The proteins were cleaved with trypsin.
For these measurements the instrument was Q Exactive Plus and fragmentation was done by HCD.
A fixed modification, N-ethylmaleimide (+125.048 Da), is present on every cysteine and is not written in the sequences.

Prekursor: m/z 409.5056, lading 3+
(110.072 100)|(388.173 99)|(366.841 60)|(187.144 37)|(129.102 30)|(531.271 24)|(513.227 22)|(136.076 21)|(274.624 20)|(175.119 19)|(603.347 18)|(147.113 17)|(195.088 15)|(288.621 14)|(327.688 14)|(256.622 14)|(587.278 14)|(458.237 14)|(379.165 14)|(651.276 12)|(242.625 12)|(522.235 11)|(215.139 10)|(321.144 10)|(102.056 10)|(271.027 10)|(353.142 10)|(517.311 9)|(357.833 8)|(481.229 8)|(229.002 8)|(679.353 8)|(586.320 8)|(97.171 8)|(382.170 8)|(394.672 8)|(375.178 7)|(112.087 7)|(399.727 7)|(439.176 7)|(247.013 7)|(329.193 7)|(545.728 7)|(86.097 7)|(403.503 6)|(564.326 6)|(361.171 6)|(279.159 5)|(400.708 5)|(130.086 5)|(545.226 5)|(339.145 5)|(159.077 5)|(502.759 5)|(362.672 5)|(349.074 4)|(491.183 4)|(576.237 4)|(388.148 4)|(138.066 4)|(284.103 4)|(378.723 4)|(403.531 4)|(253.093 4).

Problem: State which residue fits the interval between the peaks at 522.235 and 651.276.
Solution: The residue mass of glutamate (E) is 129.043, which matches the gap of 129.041.

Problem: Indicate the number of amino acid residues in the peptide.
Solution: 10 residues.

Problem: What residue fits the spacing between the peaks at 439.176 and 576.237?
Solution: Peak-to-peak difference 137.061; matches histidine (H), residue mass 137.059.

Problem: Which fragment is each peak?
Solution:
102.056: imm(E)
110.072: imm(H)
112.087: imm(R-NH3)
175.119: y1
195.088: b2
288.621: b5^2
329.193: y3-CH4SO
353.142: b6^2
362.672: y6-CH4SO^2
375.178: b4-CH4SO
388.173: parent-CH4SO^3
394.672: y6^2
403.503: parent-H2O^3
439.176: b4
458.237: y4-CH4SO
491.183: b8^2
513.227: y9-CH4SO^2
522.235: y4
545.226: y9^2
545.728: y9^2 M+1
576.237: b5
587.278: y5-CH4SO
651.276: y5

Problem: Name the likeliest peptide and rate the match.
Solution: HGPM[Oxidation]HEEM[Oxidation]AR
Estimated probability: 0.99

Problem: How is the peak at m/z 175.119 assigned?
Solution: The ion at m/z 175.119 is y1, corresponding to the last residue (R), charge 1+.

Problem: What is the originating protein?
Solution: GPI ethanolamine phosphate transferase 3, catalytic subunit (PIG-O, Q7YU86), residues 245 to 254.

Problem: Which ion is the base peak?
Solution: m/z 110.072 is identified as imm(H), representing the immonium ion of histidine.

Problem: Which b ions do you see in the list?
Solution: b2, b4, b5, b6 and b8.